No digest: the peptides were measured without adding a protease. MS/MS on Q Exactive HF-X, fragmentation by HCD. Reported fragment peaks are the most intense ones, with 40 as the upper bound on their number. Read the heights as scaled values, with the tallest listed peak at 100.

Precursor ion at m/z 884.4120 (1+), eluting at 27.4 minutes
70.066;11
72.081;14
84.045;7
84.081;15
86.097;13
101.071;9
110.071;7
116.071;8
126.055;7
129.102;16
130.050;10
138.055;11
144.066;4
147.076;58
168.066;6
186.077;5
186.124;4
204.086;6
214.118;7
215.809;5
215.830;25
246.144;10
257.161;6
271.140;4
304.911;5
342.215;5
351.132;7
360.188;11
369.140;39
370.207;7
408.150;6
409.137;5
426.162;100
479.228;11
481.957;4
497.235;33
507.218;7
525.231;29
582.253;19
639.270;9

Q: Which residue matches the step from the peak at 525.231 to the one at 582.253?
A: The gap comes to 57.022. The residue that fits is glycine (G), residue mass 57.021.

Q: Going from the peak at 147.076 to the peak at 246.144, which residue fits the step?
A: The residue mass of valine (V) is 99.068, which matches the gap of 99.068.

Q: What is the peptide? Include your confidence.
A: (pyro)-QEQGVGGVQ
Match confidence: 0.99

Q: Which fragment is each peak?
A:
- 72.08: V immonium
- 84.05: a1
- 101.07: Q immonium
- 147.08: y1
- 214.12: internal GVG
- 246.14: y2
- 271.14: internal GVGG
- 360.19: y4
- 369.14: b3
- 408.15: b4-H2O
- 409.14: b4-NH3
- 426.16: b4
- 497.24: a5
- 507.22: b5-H2O
- 525.23: b5
- 582.25: b6
- 639.27: b7

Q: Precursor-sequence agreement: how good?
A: That is an error of +1.3 ppm, since the calculated m/z is 884.4108.

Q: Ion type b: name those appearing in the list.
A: b3, b4, b5, b6 and b7.

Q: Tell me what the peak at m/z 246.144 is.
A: m/z 246.144 represents y2, namely the last 2 residues (VQ), charge 1+.